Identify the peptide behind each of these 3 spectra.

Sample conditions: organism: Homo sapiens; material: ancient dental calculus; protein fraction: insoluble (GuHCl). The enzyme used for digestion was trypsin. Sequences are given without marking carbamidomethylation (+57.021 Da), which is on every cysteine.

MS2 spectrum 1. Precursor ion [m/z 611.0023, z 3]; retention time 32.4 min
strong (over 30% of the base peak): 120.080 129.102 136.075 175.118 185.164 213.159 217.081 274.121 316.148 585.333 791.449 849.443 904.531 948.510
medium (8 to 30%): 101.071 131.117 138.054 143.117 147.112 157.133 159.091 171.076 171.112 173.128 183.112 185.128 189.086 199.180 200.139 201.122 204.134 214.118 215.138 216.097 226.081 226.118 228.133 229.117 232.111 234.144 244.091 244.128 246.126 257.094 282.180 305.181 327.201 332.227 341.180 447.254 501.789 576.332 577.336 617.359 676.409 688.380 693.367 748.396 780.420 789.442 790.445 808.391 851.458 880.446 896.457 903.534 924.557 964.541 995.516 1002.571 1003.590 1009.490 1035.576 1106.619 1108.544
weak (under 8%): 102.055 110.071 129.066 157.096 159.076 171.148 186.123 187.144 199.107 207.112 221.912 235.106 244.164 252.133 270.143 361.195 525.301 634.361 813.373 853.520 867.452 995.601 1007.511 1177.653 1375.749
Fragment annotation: 147.112: y1; 204.134: y2; 332.227: y3; 447.254: y4; 617.359: y6; 780.420: y7; 851.458: y8; 964.541: y9; 1035.576: y10; 1106.619: y11; 1177.653: y12; 1375.749: y14; 688.380: y14²⁺; 213.159: b2; 327.201: b3; 867.452: b9; 129.102: y1-H2O; 186.123: y2-H2O; 849.443: b9-H2O; 185.164: a2; 214.118: int. AAA; 226.118: int. TAA-H2O; 244.128: int. TAA; 252.133: int. PTA-H2O; 270.143: int. PTA; 341.180: int. PTAA; 525.301: int. PTAAAL; 102.055: immonium E; 136.075: immonium Y
Sequence: IVNEPTAAALAYGLDKGK (0.99)
Monoisotopic mass: 1829.9887 Da; Bonds covered: 14 of 17

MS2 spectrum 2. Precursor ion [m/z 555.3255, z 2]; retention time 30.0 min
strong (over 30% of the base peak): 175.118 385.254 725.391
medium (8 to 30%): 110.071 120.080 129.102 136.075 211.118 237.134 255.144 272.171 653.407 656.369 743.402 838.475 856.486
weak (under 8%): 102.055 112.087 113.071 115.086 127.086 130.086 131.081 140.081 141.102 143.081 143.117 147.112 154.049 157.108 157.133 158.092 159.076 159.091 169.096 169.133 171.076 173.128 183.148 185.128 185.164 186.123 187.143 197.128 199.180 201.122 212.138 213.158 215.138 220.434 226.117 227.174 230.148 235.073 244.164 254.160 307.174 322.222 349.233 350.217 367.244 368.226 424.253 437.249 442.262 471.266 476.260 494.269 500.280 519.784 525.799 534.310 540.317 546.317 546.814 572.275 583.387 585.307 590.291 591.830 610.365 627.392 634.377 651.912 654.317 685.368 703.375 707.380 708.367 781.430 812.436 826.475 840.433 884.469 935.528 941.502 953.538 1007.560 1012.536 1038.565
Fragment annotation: 175.118: y1; 272.171: y2; 385.254: y3; 500.280: y4; 656.369: y6; 610.365: b6; 725.391: b7; 838.475: b8; 935.528: b9; 157.108: y1-H2O; 158.092: y1-NH3; 254.160: y2-H2O; 255.144: y2-NH3; 367.244: y3-H2O; 368.226: y3-NH3; 437.249: b4-NH3; 494.269: b5-NH3; 707.380: b7-H2O; 708.367: b7-NH3; 546.317: precursor-H2O²⁺; 546.814: precursor-NH3²⁺; 157.133: int. LA-CO; 185.128: int. LA; 112.087: immonium R-NH3
Sequence: (+42.01)-ARLAGVDLPR (0.85)
Monoisotopic mass: 1108.6353 Da; Bonds covered: 5 of 9

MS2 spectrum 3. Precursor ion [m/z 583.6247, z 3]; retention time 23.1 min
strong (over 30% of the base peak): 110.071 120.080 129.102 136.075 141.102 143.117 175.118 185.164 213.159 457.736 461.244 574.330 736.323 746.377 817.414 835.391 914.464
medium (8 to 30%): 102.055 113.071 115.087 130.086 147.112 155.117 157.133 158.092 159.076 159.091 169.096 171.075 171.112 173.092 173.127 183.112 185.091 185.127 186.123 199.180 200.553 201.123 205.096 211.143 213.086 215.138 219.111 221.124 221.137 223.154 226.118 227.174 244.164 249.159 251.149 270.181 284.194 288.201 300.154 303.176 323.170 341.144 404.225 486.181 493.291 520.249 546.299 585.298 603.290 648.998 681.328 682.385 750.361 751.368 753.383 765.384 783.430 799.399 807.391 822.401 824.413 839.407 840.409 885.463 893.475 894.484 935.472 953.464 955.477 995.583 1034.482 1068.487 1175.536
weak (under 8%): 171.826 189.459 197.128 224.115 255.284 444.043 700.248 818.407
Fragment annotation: 175.118: y1; 303.176: y3; 404.225: y4; 461.244: y5; 574.330: y6; 746.377: y8; 817.414: y9; 914.464: y10; 457.736: y10²⁺; 251.149: b2; 520.249: b5; 736.323: b7; 835.391: b8; 1175.536: b12; 158.092: y1-NH3; 799.399: y9-H2O; 603.290: b6-H2O; 223.154: a2; 807.391: a8; 226.118: int. PAG; 341.144: int. PAGD; 110.071: immonium H
Sequence: HIGPDTDVPAGDIGTGAR (0.99)
Monoisotopic mass: 1747.8489 Da; Bonds covered: 11 of 17